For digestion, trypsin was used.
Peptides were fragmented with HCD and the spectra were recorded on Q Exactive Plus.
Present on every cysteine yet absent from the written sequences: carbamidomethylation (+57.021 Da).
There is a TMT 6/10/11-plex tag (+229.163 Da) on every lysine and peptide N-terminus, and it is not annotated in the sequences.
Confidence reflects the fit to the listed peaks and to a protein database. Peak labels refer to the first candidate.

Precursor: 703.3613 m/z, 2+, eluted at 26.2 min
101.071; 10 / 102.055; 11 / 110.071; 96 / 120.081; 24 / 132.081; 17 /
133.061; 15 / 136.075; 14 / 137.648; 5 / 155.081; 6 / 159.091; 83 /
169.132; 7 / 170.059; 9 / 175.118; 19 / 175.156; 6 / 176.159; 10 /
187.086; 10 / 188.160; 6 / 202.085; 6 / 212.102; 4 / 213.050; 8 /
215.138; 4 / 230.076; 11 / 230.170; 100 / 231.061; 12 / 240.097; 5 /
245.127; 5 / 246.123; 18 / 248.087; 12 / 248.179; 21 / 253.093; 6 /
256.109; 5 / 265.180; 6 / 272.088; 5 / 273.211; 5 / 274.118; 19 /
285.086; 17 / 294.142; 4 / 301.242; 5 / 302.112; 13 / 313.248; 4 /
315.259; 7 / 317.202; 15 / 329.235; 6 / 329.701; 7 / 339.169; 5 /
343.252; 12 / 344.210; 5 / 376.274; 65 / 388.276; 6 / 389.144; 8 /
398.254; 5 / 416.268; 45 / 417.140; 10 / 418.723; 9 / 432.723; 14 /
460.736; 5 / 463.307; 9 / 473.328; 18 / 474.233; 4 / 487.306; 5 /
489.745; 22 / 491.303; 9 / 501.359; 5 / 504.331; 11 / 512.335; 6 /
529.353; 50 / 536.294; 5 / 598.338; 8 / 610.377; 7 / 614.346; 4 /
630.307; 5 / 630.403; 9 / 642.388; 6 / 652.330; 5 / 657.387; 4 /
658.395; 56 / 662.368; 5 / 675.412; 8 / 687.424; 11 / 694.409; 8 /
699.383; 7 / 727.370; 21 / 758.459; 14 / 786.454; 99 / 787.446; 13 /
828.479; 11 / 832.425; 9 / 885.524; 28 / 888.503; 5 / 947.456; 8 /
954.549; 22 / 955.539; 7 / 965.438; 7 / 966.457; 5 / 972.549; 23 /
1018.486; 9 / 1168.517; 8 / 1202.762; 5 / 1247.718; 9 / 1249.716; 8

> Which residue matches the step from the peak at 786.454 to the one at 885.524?
The spacing of 99.070 matches valine (V), whose residue mass is 99.068.

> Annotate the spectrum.
intact tag 230.170
b5+ 786.454
imm. W 159.091
b4+ 658.395
b3+ 529.353
b2+ 416.268
b6+ 885.524
b7+ 972.549
b7-H2O+ 954.549
b1+ 317.202
y1+ 133.061
a5+ 758.459
y2+ 248.087
y2-NH3+ 231.061
y2-H2O+ 230.076
imm. E 102.055
imm. Q 101.071
y3-NH3+ 417.140
a4+ 630.403
internal-SWD 389.144
a2+ 388.276
a3+ 501.359

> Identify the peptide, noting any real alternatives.
SVIEQVSWDN
P(correct): 0.99

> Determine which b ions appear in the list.
b1, b2, b3, b4, b5, b6 and b7.

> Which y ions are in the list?
y1 and y2.